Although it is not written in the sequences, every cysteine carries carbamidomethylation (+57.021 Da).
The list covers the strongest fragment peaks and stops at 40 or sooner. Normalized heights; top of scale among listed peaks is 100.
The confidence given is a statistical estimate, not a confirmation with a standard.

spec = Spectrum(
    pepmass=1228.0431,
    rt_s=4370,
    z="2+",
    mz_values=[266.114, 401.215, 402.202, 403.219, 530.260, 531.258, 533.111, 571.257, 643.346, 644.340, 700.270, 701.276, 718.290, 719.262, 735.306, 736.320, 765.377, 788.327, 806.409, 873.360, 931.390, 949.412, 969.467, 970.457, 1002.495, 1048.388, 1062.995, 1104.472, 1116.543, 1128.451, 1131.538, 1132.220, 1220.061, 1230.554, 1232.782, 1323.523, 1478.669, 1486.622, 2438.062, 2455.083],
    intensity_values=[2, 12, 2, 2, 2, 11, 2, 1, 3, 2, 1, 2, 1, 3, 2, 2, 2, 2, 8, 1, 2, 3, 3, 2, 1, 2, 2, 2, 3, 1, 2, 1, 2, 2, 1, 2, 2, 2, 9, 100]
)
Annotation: [(401.215, "y3"), (530.260, "y4"), (643.346, "y5"), (806.409, "y6"), (969.467, "y7"), (1116.543, "y8"), (571.257, "b5"), (949.412, "b8"), (1486.622, "b12"), (931.390, "b8-18"), (2455.083, "p")]
Best candidate: VNENNYSQFENFYYIEPER
Estimated probability: 0.90
Other candidates: none in contention
PTMs: none
Error: -1.9 ppm
Intensity explained: 68%
Source protein: Glycosyl transferase family 2 (SAMN05444388_105261, A0A1M5P8C9)
Observed mass: 2454.072 Da
Order not fixed by the main ion series: V1-N5, Y6-Q8, F9-N11, P17-R19

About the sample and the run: The sample analysed here came from Flavobacterium johnsoniae. The sample: medium: CYE medium. Digestion protease: trypsin. Analysis was carried out on timsTOF Pro.